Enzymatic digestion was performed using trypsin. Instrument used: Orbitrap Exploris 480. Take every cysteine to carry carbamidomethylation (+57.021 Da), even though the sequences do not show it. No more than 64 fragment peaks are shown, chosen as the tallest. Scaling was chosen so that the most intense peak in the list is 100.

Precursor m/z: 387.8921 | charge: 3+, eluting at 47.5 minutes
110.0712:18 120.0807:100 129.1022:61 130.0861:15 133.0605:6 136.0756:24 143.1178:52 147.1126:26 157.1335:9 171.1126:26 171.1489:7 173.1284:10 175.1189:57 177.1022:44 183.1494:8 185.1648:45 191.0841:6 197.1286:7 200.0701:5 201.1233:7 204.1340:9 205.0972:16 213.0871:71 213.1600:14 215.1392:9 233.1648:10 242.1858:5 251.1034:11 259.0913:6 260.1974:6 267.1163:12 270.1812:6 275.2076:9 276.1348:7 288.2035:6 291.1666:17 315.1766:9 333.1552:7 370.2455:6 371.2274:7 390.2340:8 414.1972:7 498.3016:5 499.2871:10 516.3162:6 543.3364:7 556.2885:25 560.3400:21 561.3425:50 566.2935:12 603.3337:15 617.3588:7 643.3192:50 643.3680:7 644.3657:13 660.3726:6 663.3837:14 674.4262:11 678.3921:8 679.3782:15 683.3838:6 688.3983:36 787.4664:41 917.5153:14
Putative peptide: GFAVVANEVKK, probability 0.99
Elemental formula: C53H88N14O15 | Precursor mass error: -0.8 ppm | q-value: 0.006 | Precursor neutral mass: 1160.654 Da | Order taken from the database: G1-F2, N7-V9
Peak identities: imm(F) at 120.0807, y1-H2O+ at 129.1022, a2+ at 177.1022, y7+ at 787.4664, y6+ at 688.3983, y1+ at 147.1126, b2+ at 205.0972, y1-NH3+ at 130.0861, y2+ at 275.2076, y5+ at 617.3588, int(VANE) at 414.1972, b3+ at 276.1348, int(AVV) at 270.1812